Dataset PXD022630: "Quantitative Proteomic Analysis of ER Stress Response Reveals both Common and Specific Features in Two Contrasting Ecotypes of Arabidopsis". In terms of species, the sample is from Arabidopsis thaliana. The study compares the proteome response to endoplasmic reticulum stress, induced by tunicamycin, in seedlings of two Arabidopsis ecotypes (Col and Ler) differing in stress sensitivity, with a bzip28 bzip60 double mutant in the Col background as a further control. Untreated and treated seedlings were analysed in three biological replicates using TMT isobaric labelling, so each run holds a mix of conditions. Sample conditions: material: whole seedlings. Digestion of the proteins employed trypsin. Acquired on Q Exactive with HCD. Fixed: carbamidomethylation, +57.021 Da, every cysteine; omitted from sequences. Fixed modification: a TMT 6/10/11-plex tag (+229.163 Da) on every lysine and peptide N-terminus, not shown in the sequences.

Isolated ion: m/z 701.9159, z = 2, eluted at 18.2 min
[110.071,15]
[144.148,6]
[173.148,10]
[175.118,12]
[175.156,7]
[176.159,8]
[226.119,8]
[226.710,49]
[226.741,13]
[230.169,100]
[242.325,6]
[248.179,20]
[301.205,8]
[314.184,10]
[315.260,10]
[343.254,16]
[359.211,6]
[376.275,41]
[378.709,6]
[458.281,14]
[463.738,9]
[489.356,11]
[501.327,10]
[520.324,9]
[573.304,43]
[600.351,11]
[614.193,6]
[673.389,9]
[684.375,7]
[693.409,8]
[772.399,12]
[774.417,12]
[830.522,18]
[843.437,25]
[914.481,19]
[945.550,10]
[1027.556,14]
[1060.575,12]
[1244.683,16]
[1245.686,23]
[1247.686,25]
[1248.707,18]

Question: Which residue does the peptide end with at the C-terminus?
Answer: Lysine, K.

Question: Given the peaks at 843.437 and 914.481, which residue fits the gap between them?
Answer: Gap 71.044: alanine (A), residue mass 71.037.

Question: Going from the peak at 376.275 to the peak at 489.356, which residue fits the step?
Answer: The gap amounts to 113.081; the matching residue is leucine or isoleucine (L/I) at residue mass 113.084.

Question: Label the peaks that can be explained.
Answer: y1 +K = 376.275 | y2 +I = 489.356 | y6 = 830.522 | y7 +D = 945.550 | y8 +D = 1060.575 | b1 +I = 343.254 | b2 +D = 458.281 | b3 +D = 573.304 | b5 +QA = 772.399 | b6 +A = 843.437 | b7 +A = 914.481 | b8 +I = 1027.556 | a1 = 315.260 | parent-NH3++ = 693.409 | tag ion = 230.169

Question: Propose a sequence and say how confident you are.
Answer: IDDQAAAIK (0.99)

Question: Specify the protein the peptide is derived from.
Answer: DAR GTPase 3, chloroplastic (DGP3, Q8H1F6), residues 273 to 281 (shared; other genes: 1).

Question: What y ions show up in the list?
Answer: y1, y2, y6, y7 and y8.